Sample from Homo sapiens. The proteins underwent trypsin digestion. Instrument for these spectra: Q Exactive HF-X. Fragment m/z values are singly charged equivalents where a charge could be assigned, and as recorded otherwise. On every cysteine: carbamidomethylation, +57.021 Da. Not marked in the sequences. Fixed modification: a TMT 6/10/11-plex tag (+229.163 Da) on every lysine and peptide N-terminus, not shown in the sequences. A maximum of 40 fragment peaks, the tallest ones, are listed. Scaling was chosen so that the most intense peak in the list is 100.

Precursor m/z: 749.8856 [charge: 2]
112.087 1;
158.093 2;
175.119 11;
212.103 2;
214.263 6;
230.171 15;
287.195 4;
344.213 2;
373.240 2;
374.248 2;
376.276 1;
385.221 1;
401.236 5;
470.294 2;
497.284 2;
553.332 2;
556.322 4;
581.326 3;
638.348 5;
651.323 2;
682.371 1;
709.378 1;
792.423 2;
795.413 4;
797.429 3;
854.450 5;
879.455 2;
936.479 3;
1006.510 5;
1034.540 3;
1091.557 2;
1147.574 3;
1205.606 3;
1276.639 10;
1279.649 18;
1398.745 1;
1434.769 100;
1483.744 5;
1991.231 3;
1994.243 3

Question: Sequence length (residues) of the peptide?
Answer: 14 residues long.

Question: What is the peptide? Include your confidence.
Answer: GGGPM(ox)GPGSGPNLR [0.99]

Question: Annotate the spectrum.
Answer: 175.12 -> y1, 556.32 -> y5, 797.43 -> y8, 854.45 -> y9, 287.20 -> b1, 344.21 -> b2, 401.24 -> b3, 158.09 -> y1-NH3, 385.22 -> y3-NH3, 682.37 -> y7-H2O, 1034.54 -> y11-CH4SO, 1091.56 -> y12-CH4SO, 581.33 -> b5-CH4SO, 638.35 -> b6-CH4SO, 792.42 -> b8-CH4SO, 879.46 -> b9-CH4SO, 936.48 -> b10-CH4SO, 1147.57 -> b12-CH4SO, 373.24 -> a3, 112.09 -> imm R-NH3, 230.17 -> intact tag

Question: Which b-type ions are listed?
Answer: b1, b2 and b3.